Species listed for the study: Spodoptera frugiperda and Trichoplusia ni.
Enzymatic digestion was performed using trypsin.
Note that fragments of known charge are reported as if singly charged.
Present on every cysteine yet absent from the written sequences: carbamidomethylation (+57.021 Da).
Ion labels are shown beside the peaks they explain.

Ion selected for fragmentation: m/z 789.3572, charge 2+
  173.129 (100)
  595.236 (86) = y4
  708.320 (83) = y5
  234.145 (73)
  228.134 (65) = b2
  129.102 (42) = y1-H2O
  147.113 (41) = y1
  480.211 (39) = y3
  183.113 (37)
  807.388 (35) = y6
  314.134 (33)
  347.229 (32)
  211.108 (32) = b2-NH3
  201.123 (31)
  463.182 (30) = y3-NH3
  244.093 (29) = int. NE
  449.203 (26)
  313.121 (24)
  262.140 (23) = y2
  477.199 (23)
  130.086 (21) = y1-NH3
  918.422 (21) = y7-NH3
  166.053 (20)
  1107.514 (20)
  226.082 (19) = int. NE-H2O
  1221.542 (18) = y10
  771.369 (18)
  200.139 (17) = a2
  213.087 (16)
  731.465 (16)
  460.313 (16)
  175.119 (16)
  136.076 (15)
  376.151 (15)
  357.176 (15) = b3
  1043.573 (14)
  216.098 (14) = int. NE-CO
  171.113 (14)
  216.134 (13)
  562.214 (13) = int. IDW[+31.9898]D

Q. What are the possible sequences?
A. LNENGDQVIDW[+31.9898]DK
Est. probability: 90%

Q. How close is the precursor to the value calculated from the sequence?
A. m/z calculated: 789.3575. Resulting error: -0.4 ppm.

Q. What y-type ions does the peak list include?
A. y1, y2, y3, y4, y5, y6 and y10.

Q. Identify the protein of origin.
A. RNA helicase (LOC118281703, A0A9R0DKA0, Spodoptera frugiperda), residues 180 to 192; it is shared, with other genes numbering 1.

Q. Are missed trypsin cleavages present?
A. No.